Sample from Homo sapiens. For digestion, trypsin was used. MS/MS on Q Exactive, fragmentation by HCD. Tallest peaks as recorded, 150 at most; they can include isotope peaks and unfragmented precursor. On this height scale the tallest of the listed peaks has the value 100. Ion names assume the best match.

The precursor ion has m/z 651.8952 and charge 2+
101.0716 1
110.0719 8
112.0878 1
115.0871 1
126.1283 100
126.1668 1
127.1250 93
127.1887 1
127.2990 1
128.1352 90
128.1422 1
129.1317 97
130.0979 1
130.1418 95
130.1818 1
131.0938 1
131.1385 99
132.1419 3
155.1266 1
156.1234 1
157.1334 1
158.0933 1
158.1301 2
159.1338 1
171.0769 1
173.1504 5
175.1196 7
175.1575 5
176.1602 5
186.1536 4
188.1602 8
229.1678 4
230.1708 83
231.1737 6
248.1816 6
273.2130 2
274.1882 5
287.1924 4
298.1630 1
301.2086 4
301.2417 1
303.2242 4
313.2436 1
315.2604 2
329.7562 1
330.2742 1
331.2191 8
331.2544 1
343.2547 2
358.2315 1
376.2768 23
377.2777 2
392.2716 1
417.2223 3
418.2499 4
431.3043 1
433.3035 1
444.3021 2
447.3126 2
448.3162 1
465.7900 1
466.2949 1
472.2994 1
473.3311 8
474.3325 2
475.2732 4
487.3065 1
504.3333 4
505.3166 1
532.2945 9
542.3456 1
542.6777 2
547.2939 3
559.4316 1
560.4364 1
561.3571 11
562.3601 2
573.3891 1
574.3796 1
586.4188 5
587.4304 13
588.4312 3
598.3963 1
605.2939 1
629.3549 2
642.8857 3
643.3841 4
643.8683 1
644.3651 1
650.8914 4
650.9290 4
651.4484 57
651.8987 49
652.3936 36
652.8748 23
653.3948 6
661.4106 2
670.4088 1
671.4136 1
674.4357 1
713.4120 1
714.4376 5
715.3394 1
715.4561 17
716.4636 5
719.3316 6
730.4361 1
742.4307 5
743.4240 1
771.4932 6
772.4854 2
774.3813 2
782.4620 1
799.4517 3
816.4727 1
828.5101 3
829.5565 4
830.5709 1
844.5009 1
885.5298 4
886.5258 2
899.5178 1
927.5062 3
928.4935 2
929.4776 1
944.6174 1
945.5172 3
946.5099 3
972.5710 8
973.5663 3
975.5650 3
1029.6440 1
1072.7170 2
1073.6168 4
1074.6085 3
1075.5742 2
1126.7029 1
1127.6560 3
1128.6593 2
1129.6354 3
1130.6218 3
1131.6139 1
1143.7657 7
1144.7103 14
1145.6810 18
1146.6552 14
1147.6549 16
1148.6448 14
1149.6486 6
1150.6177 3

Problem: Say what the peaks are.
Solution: immonium Q = 101.0716, reporter ion = 126.1283, reporter ion = 127.1250, reporter ion = 128.1352, reporter ion = 128.1422, reporter ion = 129.1317, reporter ion = 130.1418, reporter ion = 131.1385, reporter ion iso1 = 132.1419, intact tag = 230.1708, intact tag iso1 = 231.1737, a1 = 303.2242, b1 = 331.2191, y1 = 376.2768, y1 iso1 = 377.2777, b2 = 418.2499, b3 = 475.2732, y2-NH3 = 487.3065, y2 = 504.3333, b4 = 532.2945, y3 = 561.3571, y3 iso1 = 562.3601, b5 = 629.3549, precursor-H2O²⁺ = 642.8857, precursor-NH3²⁺ = 643.3841, y4 = 674.4357, a6 = 714.4376, b6 = 742.4307, y5 = 771.4932, b7 = 799.4517, y6 = 828.5101, y7 = 885.5298, y7 iso1 = 886.5258, a8 = 899.5178, b8 = 927.5062, y8 = 972.5710, y8 iso1 = 973.5663

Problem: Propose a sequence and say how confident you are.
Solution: [+229.1629]-TSGGPLGQK[+229.1629], probability 0.99

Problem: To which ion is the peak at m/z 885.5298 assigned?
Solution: m/z 885.5298 represents y7, namely the last 7 residues (GGPLGQK), charge 1+.

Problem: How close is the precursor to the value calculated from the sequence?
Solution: The calculated value is m/z 651.8927, and the resulting error is +3.8 ppm.

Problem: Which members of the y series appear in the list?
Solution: y1, y2, y3, y4, y5, y6, y7 and y8.